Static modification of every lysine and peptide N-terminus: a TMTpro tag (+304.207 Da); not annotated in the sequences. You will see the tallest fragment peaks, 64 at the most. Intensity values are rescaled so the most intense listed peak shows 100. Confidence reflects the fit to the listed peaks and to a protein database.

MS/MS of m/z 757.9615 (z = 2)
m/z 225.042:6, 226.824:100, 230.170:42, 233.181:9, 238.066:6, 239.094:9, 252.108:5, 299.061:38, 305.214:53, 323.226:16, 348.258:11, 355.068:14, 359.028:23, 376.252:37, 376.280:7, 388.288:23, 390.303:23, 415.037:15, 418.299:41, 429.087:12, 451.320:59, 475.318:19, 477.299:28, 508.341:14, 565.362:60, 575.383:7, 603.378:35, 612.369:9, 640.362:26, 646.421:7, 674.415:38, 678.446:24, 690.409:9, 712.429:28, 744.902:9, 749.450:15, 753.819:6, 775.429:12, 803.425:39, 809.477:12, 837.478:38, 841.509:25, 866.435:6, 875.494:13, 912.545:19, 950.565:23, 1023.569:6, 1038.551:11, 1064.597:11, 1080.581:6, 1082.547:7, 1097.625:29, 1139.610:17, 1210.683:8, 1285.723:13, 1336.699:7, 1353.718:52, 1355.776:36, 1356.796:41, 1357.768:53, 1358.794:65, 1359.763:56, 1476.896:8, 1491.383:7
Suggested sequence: LGQAYLNK
Est. probability: 0.99
Modified residues: only the fixed ones
Calculated monoisotopic mass: 1513.9114 Da
Error: -1.9 ppm
Intensity explained: 35%
Bonds covered: 7 of 7
Protein: Single-stranded-DNA-specific exonuclease RecJ (recJ, Q6MKZ4)
Protein positions: 70-77
Taxon: Bdellovibrio bacteriovorus
Order taken from the database: none
Marked peaks: y1 +K (451.320), y2 +N (565.362), y3 +L (678.446), y4 +Y (841.509), y5 +A (912.545), y7 +GQ (1097.625), b1 +L (418.299), b2 +G (475.318), b3 +Q (603.378), b4 +A (674.415), b5 +Y (837.478), b6 +L (950.565), b7 +N (1064.597), y6-NH3 (1023.569), a1 (390.303), a3 (575.383), a4 (646.421), p-NH3^2+ (749.450), tag ion (305.214)

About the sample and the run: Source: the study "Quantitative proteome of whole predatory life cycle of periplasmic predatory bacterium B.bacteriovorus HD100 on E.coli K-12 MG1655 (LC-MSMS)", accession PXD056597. Species sampled: Bdellovibrio bacteriovorus HD100. Sample details: strain: HD100 and K-12 MG1655; material: cell pellet; genotype: wild type; medium: Ca/HEPES buffer. The proteins were cleaved with trypsin. Spectra from Orbitrap Fusion Lumos.